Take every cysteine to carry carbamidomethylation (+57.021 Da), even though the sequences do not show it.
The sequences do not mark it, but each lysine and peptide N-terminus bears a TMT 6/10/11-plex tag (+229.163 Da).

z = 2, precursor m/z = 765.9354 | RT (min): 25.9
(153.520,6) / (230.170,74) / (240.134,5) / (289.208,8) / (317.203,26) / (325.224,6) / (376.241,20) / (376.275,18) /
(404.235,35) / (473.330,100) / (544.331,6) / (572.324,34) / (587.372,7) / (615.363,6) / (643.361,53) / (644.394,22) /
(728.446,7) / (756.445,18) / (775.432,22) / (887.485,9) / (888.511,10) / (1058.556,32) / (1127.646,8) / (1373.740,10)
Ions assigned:
ion	m/z
cleaved tag	230.17
internal PAA	240.13
a1	289.21
b1	317.20
a2	376.24
y1	376.28
b2	404.24
y2	473.33
a4	544.33
b4	572.32
y3	587.37
a5	615.36
b5	643.36
y4	644.39
a6	728.45
b6	756.45
y5	775.43
b7	887.49
y6	888.51
b9	1058.56
y9	1127.65
Top candidate: SSPAAIMGNPK
Probability: 99%
Mass error: -5.2 ppm
Explained intensity: 96%
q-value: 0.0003
Neutral mass: 1529.856 Da
Cleavage: one end was not made by the enzyme

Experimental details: The material is from Danio rerio. The sample: material: liver; time: 21 days exposure. The protein sample was treated with trypsin for digestion. Mass spectrometer used: Q Exactive.